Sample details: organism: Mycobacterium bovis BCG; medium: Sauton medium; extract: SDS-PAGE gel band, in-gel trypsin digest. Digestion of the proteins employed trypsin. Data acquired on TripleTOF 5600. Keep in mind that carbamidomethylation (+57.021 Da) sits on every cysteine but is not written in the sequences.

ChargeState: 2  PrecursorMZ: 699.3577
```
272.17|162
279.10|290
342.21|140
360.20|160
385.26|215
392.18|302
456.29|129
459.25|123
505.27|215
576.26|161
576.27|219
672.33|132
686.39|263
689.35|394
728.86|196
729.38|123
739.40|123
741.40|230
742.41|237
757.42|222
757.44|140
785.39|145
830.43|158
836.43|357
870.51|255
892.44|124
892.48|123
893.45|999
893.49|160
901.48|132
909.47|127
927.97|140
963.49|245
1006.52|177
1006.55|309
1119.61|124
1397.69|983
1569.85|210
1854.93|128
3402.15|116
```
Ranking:
1) YDLLGFLSEGAGR, 0.99
Mods: none; Molecular formula: C63H96N16O20; Calculated mass: 1396.6987 Da; Precursor error: +1.5 ppm; Share of listed intensity explained: 38%; Bonds covered: 8 of 12; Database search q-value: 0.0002; Observed mass: 1396.701 Da; Order not fixed by the main ion series: Y1-D2, G10-R13
Assignments: y9 = 893.45 | y7 = 689.35 | y8 = 836.43 | b3 = 392.18 | b2 = 279.10 | y6 = 576.27 | b4 = 505.27 | y10 = 1006.52 | y4 = 360.20 | y7-NH3 = 672.33 | b8 = 909.47 | y11 = 1119.61